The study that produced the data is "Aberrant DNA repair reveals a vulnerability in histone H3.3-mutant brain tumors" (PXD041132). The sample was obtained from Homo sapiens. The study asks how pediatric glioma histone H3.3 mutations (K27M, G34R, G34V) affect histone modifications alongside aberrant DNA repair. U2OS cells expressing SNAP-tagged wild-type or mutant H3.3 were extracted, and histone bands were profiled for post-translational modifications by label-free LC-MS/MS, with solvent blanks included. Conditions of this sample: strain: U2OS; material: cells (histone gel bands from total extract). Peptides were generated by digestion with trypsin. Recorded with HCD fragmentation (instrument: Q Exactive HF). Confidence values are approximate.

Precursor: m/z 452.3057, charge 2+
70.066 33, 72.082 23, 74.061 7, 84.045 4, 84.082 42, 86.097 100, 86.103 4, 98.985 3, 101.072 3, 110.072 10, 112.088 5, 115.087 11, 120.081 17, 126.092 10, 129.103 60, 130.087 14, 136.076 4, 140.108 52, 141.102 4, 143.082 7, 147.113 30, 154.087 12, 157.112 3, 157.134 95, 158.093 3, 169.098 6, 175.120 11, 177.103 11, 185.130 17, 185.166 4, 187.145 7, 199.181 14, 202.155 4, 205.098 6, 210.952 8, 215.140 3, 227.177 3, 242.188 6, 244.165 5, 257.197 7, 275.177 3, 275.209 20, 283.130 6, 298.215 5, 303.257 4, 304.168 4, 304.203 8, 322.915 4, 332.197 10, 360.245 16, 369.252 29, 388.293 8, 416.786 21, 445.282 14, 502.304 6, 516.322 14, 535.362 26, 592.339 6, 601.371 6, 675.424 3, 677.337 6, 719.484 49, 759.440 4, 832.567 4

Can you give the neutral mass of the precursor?
902.597 Da, calculated as (m/z − 1.00728) × 2.

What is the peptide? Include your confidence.
ALK[Propionyl]FIKK, 0.90

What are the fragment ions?
86.097 immonium L/I
157.134 a2
129.103 y1-18
719.484 y5
84.082 immonium K-17
147.113 y1
369.252 b3
535.362 y4
416.786 y6(2+)
275.209 y2
185.130 b2
120.081 immonium F
360.245 y5(2+)
516.322 b4
445.282 internal-LK[Propionyl]F
130.087 y1-17
332.197 internal-K[Propionyl]F
388.293 y3
304.203 internal-K[Propionyl]F-28
257.197 y2-18
242.188 internal-IK
298.215 internal-LK[Propionyl]
832.567 y6

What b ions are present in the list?
b2, b3 and b4.

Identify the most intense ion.
The signal at m/z 86.097 corresponds to immonium L/I, namely the immonium ion of leucine or isoleucine.

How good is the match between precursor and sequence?
Using the theoretical m/z of 452.3049, one obtains an error of +1.7 ppm.